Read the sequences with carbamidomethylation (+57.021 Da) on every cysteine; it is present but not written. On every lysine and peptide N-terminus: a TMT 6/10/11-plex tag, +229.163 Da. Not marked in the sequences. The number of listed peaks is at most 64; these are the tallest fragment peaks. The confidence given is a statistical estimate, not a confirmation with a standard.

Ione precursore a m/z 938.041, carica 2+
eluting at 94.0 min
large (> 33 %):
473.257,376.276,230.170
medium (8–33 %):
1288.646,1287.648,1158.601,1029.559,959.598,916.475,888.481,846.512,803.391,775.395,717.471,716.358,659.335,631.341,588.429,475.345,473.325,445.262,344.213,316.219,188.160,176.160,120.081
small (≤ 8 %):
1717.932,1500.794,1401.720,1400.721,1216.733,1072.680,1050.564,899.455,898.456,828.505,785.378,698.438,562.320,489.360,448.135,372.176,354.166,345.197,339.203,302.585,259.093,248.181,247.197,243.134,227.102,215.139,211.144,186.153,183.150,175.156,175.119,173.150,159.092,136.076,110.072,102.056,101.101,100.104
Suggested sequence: NEWGSLLEELVK, probability 99%
Formula: C80[13C]8H141N17[15N]2O25
Intensity explained: 82%
Bond coverage: 11 of 11
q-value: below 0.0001
Protein: ATP-dependent 6-phosphofructokinase, liver type (Pfkl, P12382)
Residues: 130-141
Precursor neutral mass: 1874.067 Da
Labelled peaks: 102.056 -> imm. E | 159.092 -> imm. W | 215.139 -> LE-CO internal | 230.170 -> cleaved tag | 243.134 -> LE internal | 259.093 -> EE internal | 316.219 -> a1+ | 344.213 -> b1+ | 354.166 -> LEE-H2O internal | 372.176 -> LEE internal | 376.276 -> y1+ | 445.262 -> a2+ | 473.257 -> b2+ | 475.345 -> y2+ | 588.429 -> y3+ | 631.341 -> a3+ | 659.335 -> b3+ | 716.358 -> b4+ | 717.471 -> y4+ | 775.395 -> a5+ | 785.378 -> b5-H2O+ | 803.391 -> b5+ | 828.505 -> y5-H2O+ | 846.512 -> y5+ | 888.481 -> a6+ | 898.456 -> b6-H2O+ | 899.455 -> b6-NH3+ | 916.475 -> b6+ | 959.598 -> y6+ | 1029.559 -> b7+ | 1072.680 -> y7+ | 1158.601 -> b8+ | 1216.733 -> y9+ | 1287.648 -> b9+ | 1288.646 -> b9+ 13C | 1400.721 -> b10+

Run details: This one is from Mus musculus. Sample conditions: material: skeletal muscle. Cleavage enzyme: trypsin. The peptides were measured on Q Exactive HF.